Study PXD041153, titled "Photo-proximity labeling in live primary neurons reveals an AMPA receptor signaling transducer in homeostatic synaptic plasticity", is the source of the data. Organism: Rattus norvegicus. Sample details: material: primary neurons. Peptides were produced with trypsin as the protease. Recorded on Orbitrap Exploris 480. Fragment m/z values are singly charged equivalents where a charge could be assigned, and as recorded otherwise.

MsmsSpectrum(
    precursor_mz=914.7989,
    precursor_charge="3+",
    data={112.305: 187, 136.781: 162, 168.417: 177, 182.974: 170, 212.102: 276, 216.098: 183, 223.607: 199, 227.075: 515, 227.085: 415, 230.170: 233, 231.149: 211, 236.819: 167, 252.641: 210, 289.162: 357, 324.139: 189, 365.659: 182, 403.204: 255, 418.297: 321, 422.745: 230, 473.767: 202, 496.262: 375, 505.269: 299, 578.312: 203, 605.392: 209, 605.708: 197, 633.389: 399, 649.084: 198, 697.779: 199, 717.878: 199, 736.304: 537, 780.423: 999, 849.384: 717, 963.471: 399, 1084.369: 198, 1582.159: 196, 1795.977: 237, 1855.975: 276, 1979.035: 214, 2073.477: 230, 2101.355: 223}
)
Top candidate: [+304.2071]-LSQM[+15.9949]QTQISETNVILSMDNNR - 90%
PTMs: a TMTpro tag on the N-terminus and oxidation on M4; Calculated mass: 2741.3649 Da; Precursor mass error: +3.6 ppm; Matched intensity: 33%; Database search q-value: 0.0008; From protein: Keratin, type II cytoskeletal 1 (KRT1, P04264); Residues: 323-343; Measured neutral mass: 2741.375 Da; Cleavage: one end was not made by the enzyme; Stretches of unproven order: S2-Q3, Q5-I14, S16-D18, N20-R21
Matched peaks: 289.162: y2; 403.204: y3; 736.304: y6; 849.384: y7; 418.297: b1; 633.389: b3; 780.423: b4; 605.392: a3